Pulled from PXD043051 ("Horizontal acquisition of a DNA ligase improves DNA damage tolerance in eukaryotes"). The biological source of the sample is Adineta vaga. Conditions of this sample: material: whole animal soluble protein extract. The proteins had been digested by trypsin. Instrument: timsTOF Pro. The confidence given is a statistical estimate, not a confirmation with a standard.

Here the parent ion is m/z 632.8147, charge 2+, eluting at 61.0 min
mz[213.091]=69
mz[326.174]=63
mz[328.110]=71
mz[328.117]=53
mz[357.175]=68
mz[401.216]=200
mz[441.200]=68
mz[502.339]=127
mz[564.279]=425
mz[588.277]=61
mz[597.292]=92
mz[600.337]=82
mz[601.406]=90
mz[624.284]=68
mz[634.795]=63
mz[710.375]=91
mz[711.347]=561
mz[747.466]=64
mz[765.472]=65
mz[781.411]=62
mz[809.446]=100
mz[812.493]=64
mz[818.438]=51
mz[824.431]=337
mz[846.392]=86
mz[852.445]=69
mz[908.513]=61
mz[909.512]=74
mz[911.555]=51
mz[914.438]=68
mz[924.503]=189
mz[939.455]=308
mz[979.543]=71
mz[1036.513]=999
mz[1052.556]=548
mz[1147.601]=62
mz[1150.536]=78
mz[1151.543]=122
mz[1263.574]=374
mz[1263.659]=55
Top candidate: IDPDLFYPER
How sure: 99%
Modified residues: none; Formula: C59H85N13O18; Monoisotopic mass: 1263.6136 Da; Intensity explained: 51%; Cleavages seen: 7 of 9; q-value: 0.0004
Assigned peaks: [(326.174, "b3"), (328.117, "DPD internal"), (401.216, "y3"), (441.200, "b4"), (564.279, "y4"), (711.347, "y5"), (824.431, "y6"), (939.455, "y7"), (1036.513, "y8"), (1151.543, "y9")]